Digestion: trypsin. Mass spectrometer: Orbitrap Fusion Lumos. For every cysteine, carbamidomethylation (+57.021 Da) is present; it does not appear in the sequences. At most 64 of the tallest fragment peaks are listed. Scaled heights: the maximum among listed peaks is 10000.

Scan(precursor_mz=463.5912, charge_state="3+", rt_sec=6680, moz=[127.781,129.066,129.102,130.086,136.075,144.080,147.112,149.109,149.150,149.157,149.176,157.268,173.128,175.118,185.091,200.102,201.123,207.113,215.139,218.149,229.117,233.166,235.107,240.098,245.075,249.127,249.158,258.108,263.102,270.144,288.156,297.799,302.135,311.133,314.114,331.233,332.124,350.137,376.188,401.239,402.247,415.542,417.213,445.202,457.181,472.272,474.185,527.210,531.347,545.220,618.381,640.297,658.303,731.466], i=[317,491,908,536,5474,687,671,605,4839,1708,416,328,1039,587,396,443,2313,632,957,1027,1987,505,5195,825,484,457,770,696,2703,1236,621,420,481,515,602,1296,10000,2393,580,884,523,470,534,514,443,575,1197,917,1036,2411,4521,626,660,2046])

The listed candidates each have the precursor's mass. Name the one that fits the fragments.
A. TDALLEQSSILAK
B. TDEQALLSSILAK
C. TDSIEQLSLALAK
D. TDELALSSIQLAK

Answer: B

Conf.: firm
Peak labels:
147.112 → y1
218.149 → y2
331.233 → y3
531.347 → y5
618.381 → y6
731.466 → y7
474.185 → b4
545.220 → b5
658.303 → b6
129.102 → y1-H2O
130.086 → y1-NH3
201.123 → y2-NH3
527.210 → b5-H2O
640.297 → b6-H2O
270.144 → LSS-H2O internal
288.156 → LSS internal
401.239 → LLSS internal